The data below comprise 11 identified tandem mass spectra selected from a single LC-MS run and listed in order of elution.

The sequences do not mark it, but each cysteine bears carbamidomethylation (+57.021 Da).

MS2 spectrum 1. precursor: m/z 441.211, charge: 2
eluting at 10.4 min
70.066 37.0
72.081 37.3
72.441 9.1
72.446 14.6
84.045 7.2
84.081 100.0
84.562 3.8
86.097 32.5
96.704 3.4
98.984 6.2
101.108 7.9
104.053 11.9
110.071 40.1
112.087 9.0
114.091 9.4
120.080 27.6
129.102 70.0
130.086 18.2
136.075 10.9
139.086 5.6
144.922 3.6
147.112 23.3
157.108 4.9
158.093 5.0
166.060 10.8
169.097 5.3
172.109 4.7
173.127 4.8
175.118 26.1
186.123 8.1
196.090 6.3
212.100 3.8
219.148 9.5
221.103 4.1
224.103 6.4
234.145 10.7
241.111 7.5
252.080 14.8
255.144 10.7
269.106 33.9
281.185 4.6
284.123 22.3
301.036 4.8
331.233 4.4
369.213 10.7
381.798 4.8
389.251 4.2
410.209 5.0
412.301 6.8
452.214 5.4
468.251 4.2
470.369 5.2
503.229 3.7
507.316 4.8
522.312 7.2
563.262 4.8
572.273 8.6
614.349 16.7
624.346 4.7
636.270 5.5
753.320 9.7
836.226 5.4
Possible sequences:
1. KWDSMSK - 0.90
Peak labels: 84.081 is immonium K-NH3, 129.102 is y1-H2O, 147.112 is y1, 284.123 is y5 2+, 130.086 is y1-NH3, 104.053 is immonium M, 234.145 is y2, 753.320 is y6, 101.108 is a1, 452.214 is y4

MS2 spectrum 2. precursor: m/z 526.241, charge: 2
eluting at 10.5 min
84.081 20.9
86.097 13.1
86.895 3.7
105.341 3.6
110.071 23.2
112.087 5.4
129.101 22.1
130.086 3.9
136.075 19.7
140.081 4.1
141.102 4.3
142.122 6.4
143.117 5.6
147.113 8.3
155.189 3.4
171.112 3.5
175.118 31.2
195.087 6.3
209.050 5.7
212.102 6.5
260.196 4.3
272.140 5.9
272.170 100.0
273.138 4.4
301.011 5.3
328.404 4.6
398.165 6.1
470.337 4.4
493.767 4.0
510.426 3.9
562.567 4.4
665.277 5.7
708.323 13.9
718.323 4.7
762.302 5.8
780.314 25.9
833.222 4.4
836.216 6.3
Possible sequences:
1. ETYDRDPR - 0.90
Peak labels: 272.170 is y2, 175.118 is y1, 780.314 is b6, 136.075 is immonium Y, 762.302 is b6-H2O, 665.277 is b5, 112.087 is immonium R-NH3

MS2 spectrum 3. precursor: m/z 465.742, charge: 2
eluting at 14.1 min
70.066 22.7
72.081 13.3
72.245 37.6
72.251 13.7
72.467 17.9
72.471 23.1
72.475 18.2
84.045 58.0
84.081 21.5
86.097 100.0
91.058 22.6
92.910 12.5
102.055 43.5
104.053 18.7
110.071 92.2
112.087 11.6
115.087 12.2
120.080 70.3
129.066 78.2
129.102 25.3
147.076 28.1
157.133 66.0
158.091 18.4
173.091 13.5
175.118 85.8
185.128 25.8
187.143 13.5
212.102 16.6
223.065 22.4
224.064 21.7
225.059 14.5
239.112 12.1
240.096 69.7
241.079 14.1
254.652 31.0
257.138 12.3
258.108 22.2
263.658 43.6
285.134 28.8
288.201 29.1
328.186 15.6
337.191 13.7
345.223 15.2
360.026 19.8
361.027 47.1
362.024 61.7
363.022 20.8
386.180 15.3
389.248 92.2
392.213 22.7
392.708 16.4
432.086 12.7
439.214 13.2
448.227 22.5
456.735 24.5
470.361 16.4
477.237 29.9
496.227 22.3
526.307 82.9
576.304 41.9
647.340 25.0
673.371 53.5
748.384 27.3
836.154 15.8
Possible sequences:
1. EQFHTLR - 0.98
Peak labels: 86.097 is immonium L/I, 110.071 is immonium H, 389.248 is y3, 175.118 is y1, 526.307 is y4, 120.080 is immonium F, 240.096 is b2-H2O, 84.045 is immonium E-H2O, 673.371 is y5, 263.658 is y4 2+, 102.055 is a1, 254.652 is y4-H2O 2+, 288.201 is y2, 285.134 is internal FH, 456.735 is prec-H2O 2+, 392.213 is y6-H2O 2+, 258.108 is b2, 158.091 is y1-NH3, 392.708 is y6-NH3 2+, 328.186 is y5-H2O 2+, 386.180 is internal FHT, 241.079 is b2-NH3, 337.191 is y5 2+, 257.138 is internal FH-CO, 239.112 is internal HT, 112.087 is immonium R-NH3

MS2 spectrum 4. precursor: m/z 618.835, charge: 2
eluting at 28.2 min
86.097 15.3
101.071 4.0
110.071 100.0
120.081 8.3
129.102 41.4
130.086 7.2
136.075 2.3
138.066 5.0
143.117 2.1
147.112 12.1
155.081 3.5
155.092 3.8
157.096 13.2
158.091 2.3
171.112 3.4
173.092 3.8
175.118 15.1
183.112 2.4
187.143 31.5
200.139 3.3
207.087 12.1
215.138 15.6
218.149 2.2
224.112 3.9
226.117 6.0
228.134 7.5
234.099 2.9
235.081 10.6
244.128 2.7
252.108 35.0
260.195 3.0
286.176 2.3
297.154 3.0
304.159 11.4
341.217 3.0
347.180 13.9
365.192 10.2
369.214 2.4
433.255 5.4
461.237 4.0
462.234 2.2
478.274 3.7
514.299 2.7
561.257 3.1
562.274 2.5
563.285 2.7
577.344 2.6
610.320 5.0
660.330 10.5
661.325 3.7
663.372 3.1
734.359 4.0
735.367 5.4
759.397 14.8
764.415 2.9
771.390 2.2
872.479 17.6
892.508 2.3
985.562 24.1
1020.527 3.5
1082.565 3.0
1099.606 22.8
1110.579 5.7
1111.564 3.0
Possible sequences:
1. HNLLVVQEER - 0.99
Peak labels: 110.071 is immonium H, 252.108 is b2, 985.562 is y8, 1099.606 is y9, 872.479 is y7, 86.097 is immonium L/I, 175.118 is y1, 759.397 is y6, 347.180 is b3-H2O, 304.159 is y2, 235.081 is b2-NH3, 660.330 is y5, 365.192 is b3, 228.134 is internal NL, 610.320 is prec-NH3 2+, 101.071 is immonium Q, 224.112 is a2, 478.274 is b4, 200.139 is internal NL-CO, 561.257 is y4, 341.217 is internal NLL, 234.099 is b2-H2O, 577.344 is b5, 158.091 is y1-NH3

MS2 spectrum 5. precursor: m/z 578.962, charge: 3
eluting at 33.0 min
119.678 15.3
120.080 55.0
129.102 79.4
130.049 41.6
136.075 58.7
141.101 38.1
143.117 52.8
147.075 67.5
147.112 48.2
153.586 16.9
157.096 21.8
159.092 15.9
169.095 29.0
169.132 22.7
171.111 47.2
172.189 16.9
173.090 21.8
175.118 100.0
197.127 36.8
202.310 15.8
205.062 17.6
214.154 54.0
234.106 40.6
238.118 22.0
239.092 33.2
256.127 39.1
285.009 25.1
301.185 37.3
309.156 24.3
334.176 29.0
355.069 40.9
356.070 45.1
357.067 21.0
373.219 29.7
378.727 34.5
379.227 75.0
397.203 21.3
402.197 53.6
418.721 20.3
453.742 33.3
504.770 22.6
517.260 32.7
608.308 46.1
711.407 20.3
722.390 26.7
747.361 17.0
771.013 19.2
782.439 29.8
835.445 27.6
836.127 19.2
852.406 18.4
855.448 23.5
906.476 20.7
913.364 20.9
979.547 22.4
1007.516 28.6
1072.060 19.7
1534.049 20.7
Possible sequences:
1. RPQPEINATPASAPASQ - 0.90
Peak labels: 147.075 is y1, 402.197 is y4, 608.308 is b5, 130.049 is y1-NH3, 234.106 is y2, 453.742 is b8 2+, 1007.516 is b9, 835.445 is b7, 906.476 is b8

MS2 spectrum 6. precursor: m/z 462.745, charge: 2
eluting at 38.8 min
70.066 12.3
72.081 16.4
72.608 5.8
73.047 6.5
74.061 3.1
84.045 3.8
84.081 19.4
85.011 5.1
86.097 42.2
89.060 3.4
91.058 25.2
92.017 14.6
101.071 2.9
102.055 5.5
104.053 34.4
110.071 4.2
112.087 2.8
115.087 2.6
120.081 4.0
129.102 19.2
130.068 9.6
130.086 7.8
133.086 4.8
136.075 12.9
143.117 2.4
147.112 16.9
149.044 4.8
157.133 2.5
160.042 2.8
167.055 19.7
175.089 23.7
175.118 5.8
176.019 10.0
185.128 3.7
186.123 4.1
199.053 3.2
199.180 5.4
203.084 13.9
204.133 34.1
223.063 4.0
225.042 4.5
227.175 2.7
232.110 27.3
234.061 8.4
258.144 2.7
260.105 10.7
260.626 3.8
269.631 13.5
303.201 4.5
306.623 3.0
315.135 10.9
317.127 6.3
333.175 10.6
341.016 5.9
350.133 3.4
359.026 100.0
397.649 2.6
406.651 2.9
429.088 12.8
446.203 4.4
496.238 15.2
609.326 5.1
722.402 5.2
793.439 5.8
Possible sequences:
1. MALIYGEK - 0.99
Peak labels: 86.097 is immonium L/I, 104.053 is immonium M, 175.089 is a2, 84.081 is immonium K-NH3, 129.102 is y1-H2O, 147.112 is y1, 496.238 is y4, 203.084 is b2, 136.075 is immonium Y, 333.175 is y3, 130.086 is y1-NH3, 793.439 is y7, 102.055 is immonium E, 722.402 is y6, 609.326 is y5, 84.045 is immonium E-H2O, 350.133 is internal YGE, 258.144 is y2-H2O

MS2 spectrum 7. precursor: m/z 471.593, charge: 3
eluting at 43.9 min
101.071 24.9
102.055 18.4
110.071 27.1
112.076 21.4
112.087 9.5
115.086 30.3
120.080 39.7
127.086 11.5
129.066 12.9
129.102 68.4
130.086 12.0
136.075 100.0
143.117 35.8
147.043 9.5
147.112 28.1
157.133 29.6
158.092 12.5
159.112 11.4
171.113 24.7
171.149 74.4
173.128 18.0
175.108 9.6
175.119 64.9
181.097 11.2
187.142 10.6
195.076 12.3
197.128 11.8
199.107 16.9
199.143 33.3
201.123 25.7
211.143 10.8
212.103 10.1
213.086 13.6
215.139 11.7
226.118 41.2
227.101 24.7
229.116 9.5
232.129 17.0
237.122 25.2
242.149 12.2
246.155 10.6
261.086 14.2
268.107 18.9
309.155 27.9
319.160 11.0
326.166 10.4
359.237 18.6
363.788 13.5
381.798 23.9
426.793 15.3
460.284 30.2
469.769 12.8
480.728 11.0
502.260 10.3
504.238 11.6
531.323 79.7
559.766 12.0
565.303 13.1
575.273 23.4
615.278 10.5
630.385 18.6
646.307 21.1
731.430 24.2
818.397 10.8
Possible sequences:
1. VVEEPQTVATAIR - 0.99
Peak labels: 531.323 is y5, 171.149 is a2, 175.119 is y1, 199.143 is b2, 460.284 is y4, 101.071 is immonium Q, 731.430 is y7, 359.237 is y3, 630.385 is y6, 102.055 is immonium E, 469.769 is y9-H2O 2+, 158.092 is y1-NH3, 112.087 is immonium R-NH3

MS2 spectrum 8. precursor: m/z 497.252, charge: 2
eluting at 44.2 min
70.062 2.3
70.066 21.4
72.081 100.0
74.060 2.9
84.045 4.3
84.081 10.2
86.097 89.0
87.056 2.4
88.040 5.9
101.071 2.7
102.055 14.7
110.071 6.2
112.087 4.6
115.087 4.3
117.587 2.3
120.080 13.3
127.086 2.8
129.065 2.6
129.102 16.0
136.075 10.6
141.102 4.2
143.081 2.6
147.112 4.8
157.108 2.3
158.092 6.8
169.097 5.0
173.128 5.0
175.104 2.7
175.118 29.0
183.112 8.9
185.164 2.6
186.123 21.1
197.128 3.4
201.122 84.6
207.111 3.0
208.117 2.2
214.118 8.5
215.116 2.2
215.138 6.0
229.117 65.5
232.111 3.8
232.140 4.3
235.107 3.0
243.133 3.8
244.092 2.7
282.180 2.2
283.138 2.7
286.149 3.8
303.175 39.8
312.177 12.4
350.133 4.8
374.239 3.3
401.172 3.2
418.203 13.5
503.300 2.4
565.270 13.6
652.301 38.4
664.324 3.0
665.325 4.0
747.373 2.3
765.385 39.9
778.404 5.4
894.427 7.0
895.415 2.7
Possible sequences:
1. VELSFDAGR - 0.99
Peak labels: 72.081 is immonium V, 86.097 is immonium L/I, 201.122 is a2, 229.117 is b2, 765.385 is y7, 303.175 is y3, 652.301 is y6, 175.118 is y1, 102.055 is immonium E, 565.270 is y5, 418.203 is y4, 120.080 is immonium F, 894.427 is y8, 158.092 is y1-NH3, 215.138 is internal EL-CO, 88.040 is immonium D, 350.133 is internal SFD, 112.087 is immonium R-NH3, 232.140 is y2, 84.045 is immonium E-H2O, 286.149 is y3-NH3, 243.133 is internal EL, 401.172 is y4-NH3, 207.111 is internal SF-CO, 235.107 is internal SF, 101.071 is internal AG-CO, 283.138 is y5 2+, 244.092 is internal DAG, 129.065 is internal AG, 747.373 is y7-H2O, 157.108 is y1-H2O, 215.116 is y2-NH3

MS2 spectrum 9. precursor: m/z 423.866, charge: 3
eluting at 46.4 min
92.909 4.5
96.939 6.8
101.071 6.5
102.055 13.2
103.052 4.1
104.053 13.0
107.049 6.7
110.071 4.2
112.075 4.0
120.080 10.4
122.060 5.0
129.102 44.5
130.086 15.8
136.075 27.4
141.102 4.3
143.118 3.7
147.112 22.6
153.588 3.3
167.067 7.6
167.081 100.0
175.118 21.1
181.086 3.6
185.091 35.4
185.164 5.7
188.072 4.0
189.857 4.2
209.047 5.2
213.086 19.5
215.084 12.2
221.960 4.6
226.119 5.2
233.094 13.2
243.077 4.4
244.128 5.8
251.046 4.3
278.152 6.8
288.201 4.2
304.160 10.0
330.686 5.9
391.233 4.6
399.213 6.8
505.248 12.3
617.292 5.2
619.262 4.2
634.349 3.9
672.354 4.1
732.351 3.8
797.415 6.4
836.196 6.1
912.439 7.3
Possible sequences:
1. EMPDYDKLMK - 0.99
Peak labels: 129.102 is y1-H2O, 136.075 is immonium Y, 147.112 is y1, 130.086 is y1-NH3, 102.055 is a1, 233.094 is a2, 104.053 is immonium M, 505.248 is y8 2+, 912.439 is y7, 278.152 is y2, 399.213 is y6 2+, 797.415 is y6, 391.233 is y3, 243.077 is b2-H2O, 619.262 is internal PDYDK, 634.349 is y5, 732.351 is internal PDYDKL

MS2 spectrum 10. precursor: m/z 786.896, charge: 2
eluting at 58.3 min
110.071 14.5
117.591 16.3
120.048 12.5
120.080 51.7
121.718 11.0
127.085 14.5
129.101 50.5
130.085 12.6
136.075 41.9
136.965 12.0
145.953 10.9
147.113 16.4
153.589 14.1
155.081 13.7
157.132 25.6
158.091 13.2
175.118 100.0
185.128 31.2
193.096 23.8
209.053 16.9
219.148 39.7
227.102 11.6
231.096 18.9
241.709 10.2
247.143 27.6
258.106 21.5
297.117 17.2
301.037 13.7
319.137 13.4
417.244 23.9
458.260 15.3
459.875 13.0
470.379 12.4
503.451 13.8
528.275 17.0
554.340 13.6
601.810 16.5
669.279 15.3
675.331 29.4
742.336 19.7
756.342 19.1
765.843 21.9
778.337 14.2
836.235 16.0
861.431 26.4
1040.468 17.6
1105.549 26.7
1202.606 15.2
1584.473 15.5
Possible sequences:
1. LAEGPPFSVNADEVK - 0.90
Peak labels: 120.080 is immonium F, 129.101 is y1-H2O, 185.128 is b2, 675.331 is y6, 1105.549 is y10, 861.431 is y8, 157.132 is a2, 258.106 is internal AEG, 601.810 is y11 2+, 147.113 is y1, 1202.606 is y11, 130.085 is y1-NH3

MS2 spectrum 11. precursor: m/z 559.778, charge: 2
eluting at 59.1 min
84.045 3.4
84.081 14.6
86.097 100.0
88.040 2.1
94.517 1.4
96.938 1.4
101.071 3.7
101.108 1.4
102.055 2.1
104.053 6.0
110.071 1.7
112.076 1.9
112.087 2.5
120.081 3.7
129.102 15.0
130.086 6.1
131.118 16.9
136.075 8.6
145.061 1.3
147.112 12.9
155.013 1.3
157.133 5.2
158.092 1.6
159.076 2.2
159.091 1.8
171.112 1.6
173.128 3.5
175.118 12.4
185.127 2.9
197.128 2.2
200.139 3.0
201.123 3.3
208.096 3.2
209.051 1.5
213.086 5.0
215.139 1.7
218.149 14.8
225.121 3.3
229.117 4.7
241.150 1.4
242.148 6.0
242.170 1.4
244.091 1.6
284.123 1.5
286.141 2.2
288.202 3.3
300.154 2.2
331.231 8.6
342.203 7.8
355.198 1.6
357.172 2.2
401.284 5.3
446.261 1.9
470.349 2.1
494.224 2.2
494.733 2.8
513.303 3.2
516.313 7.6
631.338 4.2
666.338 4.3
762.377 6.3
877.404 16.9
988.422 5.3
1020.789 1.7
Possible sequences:
1. LQDMDDLLR - 0.99
Peak labels: 86.097 is immonium L/I, 877.404 is y7, 175.118 is y1, 342.203 is internal DLL, 516.313 is y4, 762.377 is y6, 104.053 is immonium M, 242.148 is b2, 401.284 is y3, 229.117 is internal DL, 631.338 is y5, 101.071 is immonium Q, 84.045 is immonium Q-NH3, 225.121 is b2-NH3, 288.202 is y2, 201.123 is internal DL-CO, 112.087 is immonium R-NH3, 357.172 is b3, 88.040 is immonium D, 244.091 is internal QD, 158.092 is y1-NH3

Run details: organism=Nitrospira moscoviensis. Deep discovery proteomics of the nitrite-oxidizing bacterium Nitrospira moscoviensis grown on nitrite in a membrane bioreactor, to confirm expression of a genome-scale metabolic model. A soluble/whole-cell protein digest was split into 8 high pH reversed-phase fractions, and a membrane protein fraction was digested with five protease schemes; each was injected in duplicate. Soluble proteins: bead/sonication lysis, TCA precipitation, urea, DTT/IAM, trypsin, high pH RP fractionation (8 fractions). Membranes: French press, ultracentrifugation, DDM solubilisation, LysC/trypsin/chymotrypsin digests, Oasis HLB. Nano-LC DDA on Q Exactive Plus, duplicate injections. Conditions of this sample: run type: fraction series; strain: M-1; genome: NZ_CP011801.1; material: cells; medium: NOB mineral salts medium with nitrite; setting: membrane bioreactor, steady state; extract: soluble protein fraction, high pH reversed-phase fractionated; fraction: high pH fraction 3. Cleavage enzyme: trypsin.